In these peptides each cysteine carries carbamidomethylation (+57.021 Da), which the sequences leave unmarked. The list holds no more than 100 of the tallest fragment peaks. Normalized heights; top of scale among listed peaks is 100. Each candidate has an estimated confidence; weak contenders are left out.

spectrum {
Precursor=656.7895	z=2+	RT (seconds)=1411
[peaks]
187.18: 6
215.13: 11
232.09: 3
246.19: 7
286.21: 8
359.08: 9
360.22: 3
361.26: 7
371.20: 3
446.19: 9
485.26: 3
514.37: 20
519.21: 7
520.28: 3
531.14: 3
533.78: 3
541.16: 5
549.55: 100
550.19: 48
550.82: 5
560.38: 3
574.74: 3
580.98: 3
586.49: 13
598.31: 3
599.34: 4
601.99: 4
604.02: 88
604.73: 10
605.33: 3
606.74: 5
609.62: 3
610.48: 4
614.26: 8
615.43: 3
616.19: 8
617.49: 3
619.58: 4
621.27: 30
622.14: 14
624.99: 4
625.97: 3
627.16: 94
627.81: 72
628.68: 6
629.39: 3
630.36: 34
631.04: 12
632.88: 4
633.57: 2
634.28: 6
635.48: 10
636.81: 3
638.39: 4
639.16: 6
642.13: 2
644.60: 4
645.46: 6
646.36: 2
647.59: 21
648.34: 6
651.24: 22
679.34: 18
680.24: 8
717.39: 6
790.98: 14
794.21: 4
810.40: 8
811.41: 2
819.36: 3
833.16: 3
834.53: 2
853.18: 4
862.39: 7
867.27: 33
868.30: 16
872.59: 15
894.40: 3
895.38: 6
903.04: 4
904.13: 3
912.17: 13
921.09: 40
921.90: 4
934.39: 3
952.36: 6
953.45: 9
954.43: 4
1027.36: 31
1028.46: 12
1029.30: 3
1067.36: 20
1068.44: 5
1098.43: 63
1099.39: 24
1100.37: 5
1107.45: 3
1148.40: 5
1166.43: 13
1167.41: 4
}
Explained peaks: [(187.18, "a2+"), (215.13, "b2+"), (246.19, "y2+"), (286.21, "b3+"), (361.26, "y3+"), (446.19, "b4+"), (485.26, "b5-H2O+"), (514.37, "y9++"), (519.21, "y5+"), (549.55, "y10++"), (616.19, "b6-H2O+"), (634.28, "b6+"), (647.59, "parent-H2O++"), (679.34, "y6+"), (680.24, "y6+ M+1"), (794.21, "b7+"), (810.40, "y7+"), (811.41, "y7+ M+1"), (867.27, "y8+"), (868.30, "y8+ M+1"), (934.39, "b9-H2O+"), (952.36, "b9+"), (1027.36, "y9+"), (1028.46, "y9+ M+1"), (1067.36, "b10+"), (1068.44, "b10+ M+1"), (1098.43, "y10+"), (1099.39, "y10+ M+1"), (1148.40, "b11-H2O+"), (1166.43, "b11+"), (1167.41, "b11+ M+1")]
Match: TIACGMCGTDVK
Estimated confidence: almost certain, 99%
PTMs: only the fixed ones | Theoretical neutral mass: 1311.5621 Da | Precursor error: +1.8 ppm | Explained intensity: 40% | Bonds covered: 9 of 11 | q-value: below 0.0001 | Measured neutral mass: 1311.564 Da

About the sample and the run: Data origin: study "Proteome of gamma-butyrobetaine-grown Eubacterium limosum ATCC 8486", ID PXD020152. Source organism: Eubacterium limosum. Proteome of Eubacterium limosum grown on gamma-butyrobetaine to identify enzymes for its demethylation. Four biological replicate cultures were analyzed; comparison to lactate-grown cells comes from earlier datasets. Cells lysed (RIPA, urea/thiourea), TCA precipitated, reduced, alkylated, trypsin digested; online 2D LC (high-pH C18 in 8 fractions, then low-pH C18) on Orbitrap Fusion, data-dependent MS/MS. Recorded for this sample: strain: ATCC 8486; genome: CP019962.1; material: cells; treatment: gamma-butyrobetaine as growth substrate; dose: 50 mM; medium: defined anaerobic low salt medium. Digestion was done with trypsin. The spectra were recorded on Orbitrap Fusion. Low-resolution MS/MS; allow 0.5 m/z on fragment masses.